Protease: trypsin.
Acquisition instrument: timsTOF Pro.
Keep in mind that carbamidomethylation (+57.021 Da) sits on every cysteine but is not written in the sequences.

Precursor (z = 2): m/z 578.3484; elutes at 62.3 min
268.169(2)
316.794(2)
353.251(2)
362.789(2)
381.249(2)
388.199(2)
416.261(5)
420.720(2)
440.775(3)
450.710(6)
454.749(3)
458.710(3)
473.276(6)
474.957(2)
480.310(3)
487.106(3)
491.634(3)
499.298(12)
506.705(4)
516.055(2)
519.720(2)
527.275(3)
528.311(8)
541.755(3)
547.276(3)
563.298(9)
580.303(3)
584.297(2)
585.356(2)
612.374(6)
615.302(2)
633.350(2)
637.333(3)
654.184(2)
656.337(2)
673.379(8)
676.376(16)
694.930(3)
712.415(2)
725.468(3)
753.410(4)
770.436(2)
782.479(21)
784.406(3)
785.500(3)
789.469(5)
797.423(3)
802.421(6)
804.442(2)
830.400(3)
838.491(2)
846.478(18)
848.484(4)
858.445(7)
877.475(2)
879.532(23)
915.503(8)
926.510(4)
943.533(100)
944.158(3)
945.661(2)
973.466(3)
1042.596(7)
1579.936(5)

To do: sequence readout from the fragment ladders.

Converting the precursor at m/z 578.3484 (2+) to neutral mass gives 1154.682 Da.

The y-ion series, read from the C-terminus, with a start of 19.018 (water plus a proton):
y? 416.261: +397.243 = an unread stretch
y? 563.298: +147.037 = M(+15.99)
y? 676.376: +113.078 = L/I
y? 789.469: +113.093 = L/I
y? 846.478: +57.009 = G
y? 943.533: +97.055 = P
y? 1042.596: +99.063 = V
Intact peptide (MH+) less the final y ion: 113.09 = L/I

What the steps support is LVPGLLM[Oxidation][gap 397.243]; they leave the rest open. L = Leu or Ile.

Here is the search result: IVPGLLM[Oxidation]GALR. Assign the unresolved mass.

397.243 = GALR (calculated 397.244)
Its calculated mass is 1154.685 Da, and the precursor gives 1154.682.

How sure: firm
Annotated peaks:
int(PGLL) 381.249
y4 416.261
b5 480.310
y5-CH4SO 499.298
y5 563.298
y6-CH4SO 612.374
y6 676.376
y8-CH4SO 782.479
y7 789.469
y8 846.478
y9-CH4SO 879.532
y9-NH3 926.510
y9 943.533
y10 1042.596